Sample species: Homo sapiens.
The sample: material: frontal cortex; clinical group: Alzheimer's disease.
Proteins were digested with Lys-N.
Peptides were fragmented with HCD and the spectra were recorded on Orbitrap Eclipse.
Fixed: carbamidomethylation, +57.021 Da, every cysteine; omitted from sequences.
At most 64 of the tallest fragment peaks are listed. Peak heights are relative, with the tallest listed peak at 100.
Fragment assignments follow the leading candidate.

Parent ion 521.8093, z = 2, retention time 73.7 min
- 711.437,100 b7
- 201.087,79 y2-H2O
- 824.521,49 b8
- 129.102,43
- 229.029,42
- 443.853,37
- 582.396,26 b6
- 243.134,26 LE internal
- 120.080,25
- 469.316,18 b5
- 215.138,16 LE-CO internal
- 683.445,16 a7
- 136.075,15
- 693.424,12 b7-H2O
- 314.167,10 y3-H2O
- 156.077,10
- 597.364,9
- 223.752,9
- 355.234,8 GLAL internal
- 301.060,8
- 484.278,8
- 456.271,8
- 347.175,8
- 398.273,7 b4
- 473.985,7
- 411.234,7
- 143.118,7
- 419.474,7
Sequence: KVGLALELEA (0.99)
Modifications: none
Molecular formula: C47H83N11O15
Theoretical neutral mass: 1041.6070 Da
Mass error: -2.8 ppm